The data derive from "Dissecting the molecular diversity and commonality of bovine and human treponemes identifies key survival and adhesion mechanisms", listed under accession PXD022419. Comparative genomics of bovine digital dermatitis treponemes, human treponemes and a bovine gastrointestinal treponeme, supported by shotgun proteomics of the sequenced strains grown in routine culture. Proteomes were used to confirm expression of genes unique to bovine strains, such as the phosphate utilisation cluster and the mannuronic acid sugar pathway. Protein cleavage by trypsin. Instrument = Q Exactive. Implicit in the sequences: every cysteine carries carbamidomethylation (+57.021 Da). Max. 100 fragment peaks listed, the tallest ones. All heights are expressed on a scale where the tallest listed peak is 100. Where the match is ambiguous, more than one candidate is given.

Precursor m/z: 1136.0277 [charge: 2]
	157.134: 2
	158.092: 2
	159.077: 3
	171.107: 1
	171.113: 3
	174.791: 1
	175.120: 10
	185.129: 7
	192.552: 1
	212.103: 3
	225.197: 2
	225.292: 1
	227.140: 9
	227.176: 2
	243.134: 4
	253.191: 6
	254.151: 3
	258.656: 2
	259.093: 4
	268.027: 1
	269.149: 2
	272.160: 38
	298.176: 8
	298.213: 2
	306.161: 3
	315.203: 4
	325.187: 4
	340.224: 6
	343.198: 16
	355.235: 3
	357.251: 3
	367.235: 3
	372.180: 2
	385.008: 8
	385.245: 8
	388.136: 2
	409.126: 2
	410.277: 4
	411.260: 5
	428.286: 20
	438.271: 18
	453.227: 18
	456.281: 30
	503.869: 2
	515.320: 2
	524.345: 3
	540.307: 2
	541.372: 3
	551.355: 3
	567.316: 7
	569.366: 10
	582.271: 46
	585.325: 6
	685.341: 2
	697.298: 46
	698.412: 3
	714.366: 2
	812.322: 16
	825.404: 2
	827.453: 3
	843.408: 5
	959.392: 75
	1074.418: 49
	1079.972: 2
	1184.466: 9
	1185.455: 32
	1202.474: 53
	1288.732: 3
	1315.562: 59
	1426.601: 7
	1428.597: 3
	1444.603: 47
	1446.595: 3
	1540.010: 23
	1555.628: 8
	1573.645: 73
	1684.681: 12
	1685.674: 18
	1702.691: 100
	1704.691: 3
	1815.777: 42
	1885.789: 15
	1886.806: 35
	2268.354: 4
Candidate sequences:
1. TGLLALEEEIQDFDDEFMR: very high
Modifications: none | Precursor mass error: -0.2 ppm | Cleavages seen: 17 of 18 | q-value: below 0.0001 | Measured neutral mass: 2270.041 Da | Order taken from the database: T1-G2
Ions assigned: 175.120 is y1, 306.161 is y2, 453.227 is y3, 582.271 is y4, 697.298 is y5, 812.322 is y6, 959.392 is y7, 1074.418 is y8, 1202.474 is y9, 1315.562 is y10, 1444.603 is y11, 1573.645 is y12, 1702.691 is y13, 1815.777 is y14, 1886.806 is y15, 159.077 is b2, 272.160 is b3, 385.245 is b4, 456.281 is b5, 569.366 is b6, 698.412 is b7, 827.453 is b8, 158.092 is y1-NH3, 1184.466 is y9-H2O, 1185.455 is y9-NH3, 1426.601 is y11-H2O, 1555.628 is y12-H2O, 1684.681 is y13-H2O, 1685.674 is y13-NH3, 254.151 is b3-H2O, 367.235 is b4-H2O, 438.271 is b5-H2O, 551.355 is b6-H2O, 357.251 is a4, 428.286 is a5, 541.372 is a6, 157.134 is int(LA-CO), 171.113 is int(GL), 185.129 is int(LA), 227.176 is int(LL), 243.134 is int(LE), 259.093 is int(EE), 298.213 is int(LLA), 355.235 is int(GLLA), 388.136 is int(EEE)